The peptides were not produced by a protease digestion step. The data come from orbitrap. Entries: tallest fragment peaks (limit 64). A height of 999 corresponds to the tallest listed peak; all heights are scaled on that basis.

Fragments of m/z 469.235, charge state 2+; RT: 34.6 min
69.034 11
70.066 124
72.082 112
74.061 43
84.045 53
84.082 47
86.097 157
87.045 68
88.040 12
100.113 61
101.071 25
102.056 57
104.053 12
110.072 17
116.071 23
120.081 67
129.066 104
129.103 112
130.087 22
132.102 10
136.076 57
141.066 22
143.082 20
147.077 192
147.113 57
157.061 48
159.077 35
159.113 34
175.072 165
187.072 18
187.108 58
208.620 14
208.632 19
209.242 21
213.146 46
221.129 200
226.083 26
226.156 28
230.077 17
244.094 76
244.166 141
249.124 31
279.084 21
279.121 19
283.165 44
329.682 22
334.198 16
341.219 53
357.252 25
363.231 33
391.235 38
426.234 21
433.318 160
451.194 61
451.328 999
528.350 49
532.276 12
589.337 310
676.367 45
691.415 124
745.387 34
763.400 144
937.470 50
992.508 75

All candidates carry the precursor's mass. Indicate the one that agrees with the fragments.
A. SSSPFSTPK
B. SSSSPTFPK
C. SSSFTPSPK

B.

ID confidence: 0.99
Annotated peaks: y1 at 147.113; y2 at 244.166; y3 at 391.235; y5 at 589.337; y6 at 676.367; y7 at 763.400; b2 at 175.072; y1-H2O at 129.103; y1-NH3 at 130.087; y2-H2O at 226.156; y6-H2O 2+ at 329.682; y7-H2O at 745.387; b2-H2O at 157.061; b3-H2O at 244.094; a2 at 147.077; precursor at 937.470; imm(P) at 70.066; imm(T) at 74.061; imm(K-NH3) at 84.082; imm(F) at 120.081